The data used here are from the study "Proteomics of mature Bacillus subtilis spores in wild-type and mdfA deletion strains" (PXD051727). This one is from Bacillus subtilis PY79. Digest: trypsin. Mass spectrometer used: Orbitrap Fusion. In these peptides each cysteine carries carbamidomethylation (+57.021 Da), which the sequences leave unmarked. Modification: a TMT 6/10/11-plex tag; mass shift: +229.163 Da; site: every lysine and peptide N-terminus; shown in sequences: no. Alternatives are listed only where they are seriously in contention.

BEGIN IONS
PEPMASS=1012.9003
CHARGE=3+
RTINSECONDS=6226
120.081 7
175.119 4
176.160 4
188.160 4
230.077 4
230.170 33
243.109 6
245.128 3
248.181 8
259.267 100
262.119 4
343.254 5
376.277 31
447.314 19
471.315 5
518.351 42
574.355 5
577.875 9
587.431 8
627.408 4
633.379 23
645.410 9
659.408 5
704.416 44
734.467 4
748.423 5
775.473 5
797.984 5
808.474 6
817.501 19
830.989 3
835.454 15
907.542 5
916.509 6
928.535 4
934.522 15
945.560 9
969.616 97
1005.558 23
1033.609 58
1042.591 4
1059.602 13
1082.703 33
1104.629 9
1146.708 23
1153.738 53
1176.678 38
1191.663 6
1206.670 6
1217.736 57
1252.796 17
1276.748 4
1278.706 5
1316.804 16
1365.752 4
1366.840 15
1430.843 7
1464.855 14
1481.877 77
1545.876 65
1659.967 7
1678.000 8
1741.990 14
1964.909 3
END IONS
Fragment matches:
- 376.277: y1+
- 447.314: y2+
- 518.351: y3+
- 633.379: y4+
- 704.416: y5+
- 817.501: y6+
- 945.560: y7+
- 1059.602: y8+
- 1206.670: y9+
- 587.431: b1+
- 734.467: b2+
- 1033.609: b5+
- 1146.708: b6+
- 1217.736: b7+
- 1316.804: b8+
- 1430.843: b9+
- 1545.876: b10+
- 928.535: y7-NH3+
- 969.616: b5-CH4SO+
- 1082.703: b6-CH4SO+
- 1153.738: b7-CH4SO+
- 1481.877: b10-CH4SO+
- 1741.990: b12-H2O+
- 230.077: int ND
- 243.109: int NQ
- 262.119: int FN
- 120.081: imm. F
- 230.170: cleaved tag
Leading candidate: KM[Oxidation]LADLAVNDLTAFNQLADAAK (prob. 99%)
Modifications: oxidation on M2; Monoisotopic mass: 3035.6934 Da; Precursor error: -4.7 ppm; Intensity explained: 67%; Cleavages seen: 17 of 21; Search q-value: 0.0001; Source protein: Large ribosomal subunit protein bL20 (rplT, P55873); Taxon: Bacillus subtilis